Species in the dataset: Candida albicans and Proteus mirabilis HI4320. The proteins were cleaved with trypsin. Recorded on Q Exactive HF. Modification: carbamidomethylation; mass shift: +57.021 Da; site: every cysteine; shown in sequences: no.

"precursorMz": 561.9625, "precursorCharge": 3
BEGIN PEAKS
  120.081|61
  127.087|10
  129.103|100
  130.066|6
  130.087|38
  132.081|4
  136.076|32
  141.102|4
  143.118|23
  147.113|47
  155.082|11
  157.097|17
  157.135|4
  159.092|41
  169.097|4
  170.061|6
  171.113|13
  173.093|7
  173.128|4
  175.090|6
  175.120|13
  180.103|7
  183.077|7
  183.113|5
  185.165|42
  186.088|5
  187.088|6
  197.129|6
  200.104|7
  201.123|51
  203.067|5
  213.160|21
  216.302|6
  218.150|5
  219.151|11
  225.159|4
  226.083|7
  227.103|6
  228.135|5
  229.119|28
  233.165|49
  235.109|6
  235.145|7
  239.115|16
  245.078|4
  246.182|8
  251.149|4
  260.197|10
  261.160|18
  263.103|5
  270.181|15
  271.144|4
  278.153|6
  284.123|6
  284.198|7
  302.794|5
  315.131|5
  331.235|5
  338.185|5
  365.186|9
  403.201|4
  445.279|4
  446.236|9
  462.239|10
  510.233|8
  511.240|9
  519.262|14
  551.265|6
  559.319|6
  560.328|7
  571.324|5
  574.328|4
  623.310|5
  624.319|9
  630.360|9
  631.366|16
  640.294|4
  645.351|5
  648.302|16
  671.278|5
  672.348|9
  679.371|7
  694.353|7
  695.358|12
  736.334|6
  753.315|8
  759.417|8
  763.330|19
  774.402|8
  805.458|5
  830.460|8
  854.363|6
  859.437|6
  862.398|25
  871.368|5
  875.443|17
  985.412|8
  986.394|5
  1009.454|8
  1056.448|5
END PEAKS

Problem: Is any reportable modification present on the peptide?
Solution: The answer is no.

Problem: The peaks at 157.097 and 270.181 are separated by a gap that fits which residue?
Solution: Observed 113.084, residue mass 113.084, matched to leucine or isoleucine (L/I).

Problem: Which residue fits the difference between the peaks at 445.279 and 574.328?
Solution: Observed difference: 129.049. Matching residue: glutamate (E). Residue mass: 129.043.

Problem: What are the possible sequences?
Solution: GVIVAMTHTEAENAIK
Posterior probability: 99%

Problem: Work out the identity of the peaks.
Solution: y1 +K 147.113 | y2 +I 260.197 | y3 +A 331.235 | y4 +N 445.279 | y5 +E 574.328 | y6 +A 645.351 | y7 +E 774.402 | y8 +T 875.443 | b2 +GV 157.097 | b3 +I 270.181 | b6 +VAM 571.324 | y1-NH3 130.087 | a2 129.103 | internal-IVA 284.198 | internal-AEN 315.131 | internal-VAMT 403.201

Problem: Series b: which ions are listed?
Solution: b2, b3 and b6.

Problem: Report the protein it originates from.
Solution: Phosphoribosylamine--glycine ligase (purD, B4EYT3, Proteus mirabilis), residues 154 to 169.

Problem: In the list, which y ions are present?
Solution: y1, y2, y3, y4, y5, y6, y7 and y8.